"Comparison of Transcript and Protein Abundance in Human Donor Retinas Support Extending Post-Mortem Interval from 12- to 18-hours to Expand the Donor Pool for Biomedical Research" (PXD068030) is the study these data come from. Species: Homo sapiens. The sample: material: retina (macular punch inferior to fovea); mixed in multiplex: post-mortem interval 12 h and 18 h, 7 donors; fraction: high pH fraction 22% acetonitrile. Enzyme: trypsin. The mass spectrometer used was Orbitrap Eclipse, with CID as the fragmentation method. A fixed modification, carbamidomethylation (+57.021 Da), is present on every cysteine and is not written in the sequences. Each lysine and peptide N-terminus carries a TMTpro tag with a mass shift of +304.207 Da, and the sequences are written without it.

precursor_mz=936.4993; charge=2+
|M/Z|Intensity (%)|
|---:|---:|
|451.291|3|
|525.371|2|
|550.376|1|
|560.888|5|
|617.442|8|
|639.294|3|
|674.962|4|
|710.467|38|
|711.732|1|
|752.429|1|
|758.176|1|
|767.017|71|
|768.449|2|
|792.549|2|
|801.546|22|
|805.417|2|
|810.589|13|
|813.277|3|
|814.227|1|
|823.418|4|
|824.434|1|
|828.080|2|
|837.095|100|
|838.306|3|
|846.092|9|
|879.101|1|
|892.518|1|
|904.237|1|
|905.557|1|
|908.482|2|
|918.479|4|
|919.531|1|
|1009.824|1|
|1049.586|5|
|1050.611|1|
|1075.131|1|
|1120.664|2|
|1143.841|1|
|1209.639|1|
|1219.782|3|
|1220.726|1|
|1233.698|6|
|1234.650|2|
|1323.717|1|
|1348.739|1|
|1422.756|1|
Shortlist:
  STQDTVIALDALSAY | 60%
Observed mass: 1870.984 Da
Peak annotations: y(6) at 639.29; y(8)-H2O at 805.42; y(8) at 823.42; y(8) iso1 at 824.43; b(6)-H2O at 918.48; b(7) at 1049.59; b(9) at 1233.70; b(10) at 1348.74